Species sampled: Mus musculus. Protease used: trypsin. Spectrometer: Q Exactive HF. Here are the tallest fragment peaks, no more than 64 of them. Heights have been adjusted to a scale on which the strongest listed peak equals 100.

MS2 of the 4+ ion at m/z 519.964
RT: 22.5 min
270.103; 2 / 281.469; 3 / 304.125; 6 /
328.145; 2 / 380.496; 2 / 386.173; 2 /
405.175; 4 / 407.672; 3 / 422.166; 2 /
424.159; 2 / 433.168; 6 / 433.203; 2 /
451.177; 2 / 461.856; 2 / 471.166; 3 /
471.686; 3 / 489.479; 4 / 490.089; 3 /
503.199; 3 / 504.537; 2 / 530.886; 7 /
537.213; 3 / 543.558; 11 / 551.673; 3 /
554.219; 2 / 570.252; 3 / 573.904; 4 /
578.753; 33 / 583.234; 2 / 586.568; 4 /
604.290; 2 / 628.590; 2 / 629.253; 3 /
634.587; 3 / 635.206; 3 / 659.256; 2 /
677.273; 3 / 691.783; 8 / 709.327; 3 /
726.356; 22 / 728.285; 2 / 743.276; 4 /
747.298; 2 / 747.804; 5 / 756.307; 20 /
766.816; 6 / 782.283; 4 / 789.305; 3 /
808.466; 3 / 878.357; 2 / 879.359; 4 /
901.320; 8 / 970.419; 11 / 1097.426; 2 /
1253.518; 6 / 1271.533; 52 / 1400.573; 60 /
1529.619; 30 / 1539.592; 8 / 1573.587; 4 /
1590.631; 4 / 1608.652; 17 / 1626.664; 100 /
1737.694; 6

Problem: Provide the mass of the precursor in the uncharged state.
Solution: First m/z − 1.00728, then × 4: 2075.827 Da.

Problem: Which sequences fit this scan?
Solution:
1. GTYEPEEDWEDHREER	99%

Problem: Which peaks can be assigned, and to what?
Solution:
  304.125 b3-H2O
  386.173 y8+++
  433.168 b4-H2O
  433.203 y3
  451.177 b4
  471.166 PEED internal
  570.252 y8-NH3++
  578.753 y8++
  659.256 b6-H2O
  677.273 b6
  691.783 y10-H2O++
  709.327 y5-NH3
  726.356 y5
  756.307 y11-H2O++
  878.357 y13++
  970.419 y7
  1253.518 y9-H2O
  1271.533 y9
  1400.573 y10
  1529.619 y11
  1608.652 y12-H2O
  1626.664 y12
  1737.694 y13-H2O